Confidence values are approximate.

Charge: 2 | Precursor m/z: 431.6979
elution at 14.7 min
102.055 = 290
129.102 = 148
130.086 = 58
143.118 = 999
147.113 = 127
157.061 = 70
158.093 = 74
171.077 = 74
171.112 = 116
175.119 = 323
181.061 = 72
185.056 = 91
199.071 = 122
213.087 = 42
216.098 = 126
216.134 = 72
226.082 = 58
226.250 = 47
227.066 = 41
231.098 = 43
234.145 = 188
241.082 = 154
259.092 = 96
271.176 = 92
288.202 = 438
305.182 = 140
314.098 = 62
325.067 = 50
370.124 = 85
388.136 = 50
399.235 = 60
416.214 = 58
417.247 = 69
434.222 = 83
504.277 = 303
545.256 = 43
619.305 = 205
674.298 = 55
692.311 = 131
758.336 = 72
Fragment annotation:
175.119	y1 +R
288.202	y2 +L
417.247	y3 +E
504.277	y4 +S
619.305	y5 +D
158.093	y1-17
271.176	y2-17
399.235	y3-18
226.082	b2-18
227.066	b2-17
216.098	a2
102.055	immonium E
Peptide call: NEDSELR
Estimated confidence: 99%
Molecular formula: C33H55N11O16 | Precursor error: -1.8 ppm | Bond coverage: 5 of 6

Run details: Species of origin: Drosophila melanogaster. Sample conditions: extract: affinity pull-down. The enzyme used for digestion was trypsin. Instrument: Q Exactive (fragmentation by HCD).